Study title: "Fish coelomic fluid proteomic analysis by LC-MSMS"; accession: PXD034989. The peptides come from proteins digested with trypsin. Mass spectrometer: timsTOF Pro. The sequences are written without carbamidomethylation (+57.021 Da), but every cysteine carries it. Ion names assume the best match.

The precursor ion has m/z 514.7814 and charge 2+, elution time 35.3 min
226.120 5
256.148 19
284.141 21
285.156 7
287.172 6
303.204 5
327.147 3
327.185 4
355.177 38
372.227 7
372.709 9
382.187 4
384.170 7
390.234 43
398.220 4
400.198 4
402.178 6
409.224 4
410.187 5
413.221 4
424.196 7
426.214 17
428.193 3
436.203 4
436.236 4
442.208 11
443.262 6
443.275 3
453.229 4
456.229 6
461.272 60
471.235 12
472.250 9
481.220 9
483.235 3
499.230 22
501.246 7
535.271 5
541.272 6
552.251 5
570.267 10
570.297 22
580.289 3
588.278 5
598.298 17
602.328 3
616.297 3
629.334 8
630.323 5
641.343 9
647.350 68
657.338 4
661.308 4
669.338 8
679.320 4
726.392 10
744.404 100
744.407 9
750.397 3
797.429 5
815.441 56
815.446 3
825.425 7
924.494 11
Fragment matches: 303.204 (y3 +GVK), 390.234 (y4 +S), 461.272 (y5 +A), 647.350 (y6 +W), 744.404 (y7 +P), 372.709 (y7²⁺), 815.441 (y8 +A), 285.156 (b3 +NVA), 372.227 (y4-H2O), 443.262 (y5-H2O), 630.323 (y6-NH3), 726.392 (y7-H2O), 797.429 (y8-H2O), 284.141 (int(PW)), 355.177 (int(APW)), 402.178 (int(WASG)), 426.214 (int(APWA)), 442.208 (int(PWAS)), 499.230 (int(PWASG)), 598.298 (int(PWASGV))
Interpretation: NVAPWASGVK
Assignment confidence: secure
Mods: none
Molecular formula: C47H73N13O13
Calculated monoisotopic mass: 1027.5451 Da
Precursor error: +3.1 ppm
Backbone bonds with an ion: 6 of 9